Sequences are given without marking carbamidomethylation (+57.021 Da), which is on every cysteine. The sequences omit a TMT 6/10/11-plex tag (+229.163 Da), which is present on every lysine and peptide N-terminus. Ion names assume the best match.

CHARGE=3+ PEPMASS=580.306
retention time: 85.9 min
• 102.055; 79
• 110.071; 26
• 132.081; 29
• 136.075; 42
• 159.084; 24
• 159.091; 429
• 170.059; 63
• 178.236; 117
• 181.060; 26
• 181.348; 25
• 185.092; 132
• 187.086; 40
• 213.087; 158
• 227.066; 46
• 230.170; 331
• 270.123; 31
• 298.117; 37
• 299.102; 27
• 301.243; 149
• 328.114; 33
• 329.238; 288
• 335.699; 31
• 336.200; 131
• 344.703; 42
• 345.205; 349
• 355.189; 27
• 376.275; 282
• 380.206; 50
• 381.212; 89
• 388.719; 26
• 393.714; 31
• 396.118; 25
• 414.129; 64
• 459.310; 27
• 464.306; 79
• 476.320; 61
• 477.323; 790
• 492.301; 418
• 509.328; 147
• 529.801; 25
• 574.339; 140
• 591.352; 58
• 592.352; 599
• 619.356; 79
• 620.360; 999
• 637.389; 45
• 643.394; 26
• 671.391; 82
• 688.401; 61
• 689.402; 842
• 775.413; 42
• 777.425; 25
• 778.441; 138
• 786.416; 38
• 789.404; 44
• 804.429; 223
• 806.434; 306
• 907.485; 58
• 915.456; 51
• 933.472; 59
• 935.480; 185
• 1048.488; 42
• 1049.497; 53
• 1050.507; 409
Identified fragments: 376.275: y1+ +K | 477.323: y2+ +T | 592.352: y3+ +D | 689.402: y4+ +P | 345.205: y4++ | 804.429: y5+ +D | 933.472: y6+ +E | 329.238: b1+ +V | 492.301: b2+ +Y | 620.360: b3+ +Q | 806.434: b4+ +W | 935.480: b5+ +E | 1050.507: b6+ +D | 459.310: y2-H2O+ | 574.339: y3-H2O+ | 671.391: y4-H2O+ | 336.200: y4-H2O++ | 786.416: y5-H2O+ | 393.714: y5-H2O++ | 915.456: y6-H2O+ | 301.243: a1+ | 464.306: a2+ | 778.441: a4+ | 907.485: a5+ | 185.092: internal-DP-CO | 213.087: internal-DP | 328.114: internal-DPD | 102.055: E immonium | 136.075: Y immonium | 159.091: W immonium | 230.170: cleaved tag
Ranked matches:
* VYQWEDPDTK, 0.99
Modifications: only the fixed ones
Explained intensity: 84%
Backbone bonds with an ion: 9 of 9
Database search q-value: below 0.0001
Organism: Felis catus
Order not shown by the fragments: none

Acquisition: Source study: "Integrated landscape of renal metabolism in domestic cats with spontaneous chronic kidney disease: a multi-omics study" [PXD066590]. Species sampled: Felis catus. The proteins had been digested by trypsin. Mass spectrometer used: Orbitrap Fusion Lumos.